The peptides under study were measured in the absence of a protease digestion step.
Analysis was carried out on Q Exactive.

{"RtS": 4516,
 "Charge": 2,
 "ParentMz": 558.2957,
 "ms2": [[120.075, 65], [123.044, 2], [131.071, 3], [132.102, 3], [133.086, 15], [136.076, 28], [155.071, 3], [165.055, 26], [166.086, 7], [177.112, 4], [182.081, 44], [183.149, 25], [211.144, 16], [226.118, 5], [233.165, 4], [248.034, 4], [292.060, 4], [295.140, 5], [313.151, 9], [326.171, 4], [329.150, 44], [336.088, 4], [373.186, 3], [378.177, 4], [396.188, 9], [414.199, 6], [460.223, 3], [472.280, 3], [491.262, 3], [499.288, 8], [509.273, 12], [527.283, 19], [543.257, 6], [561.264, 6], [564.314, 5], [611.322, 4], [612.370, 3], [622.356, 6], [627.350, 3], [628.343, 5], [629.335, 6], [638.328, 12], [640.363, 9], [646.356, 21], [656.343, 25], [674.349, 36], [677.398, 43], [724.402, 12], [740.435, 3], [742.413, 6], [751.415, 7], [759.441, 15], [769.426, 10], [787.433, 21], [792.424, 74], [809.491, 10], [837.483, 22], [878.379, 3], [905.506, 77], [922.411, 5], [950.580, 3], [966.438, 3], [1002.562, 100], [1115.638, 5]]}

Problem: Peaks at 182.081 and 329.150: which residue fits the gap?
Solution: Peak-to-peak difference 147.069; matches phenylalanine (F), residue mass 147.068.

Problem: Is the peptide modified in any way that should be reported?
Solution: Modifications to report: none.

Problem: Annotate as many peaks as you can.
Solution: 182.081 [y1], 329.150 [y2], 373.186 [b4], 460.223 [b5], 561.264 [b6], 674.349 [b7], 787.433 [b8], 543.257 [b6-H2O], 656.343 [b7-H2O], 769.426 [b8-H2O], 646.356 [a7], 759.441 [a8], 226.118 [internal PAG], 313.151 [internal PAGS], 414.199 [internal PAGST], 527.283 [internal PAGSTL], 136.076 [imm(Y)]

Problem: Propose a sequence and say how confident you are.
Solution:
#1 FPAGSTLIFY [99%]
Probably co-isolated: LPLDLRELF, charge 2, m/z 558.33; its peaks: 166.086 [y1], 211.144 [b2], 564.314 [y4], 677.398 [y5], 792.424 [y6], 837.483 [b7], 905.506 [y7], 1002.562 [y8]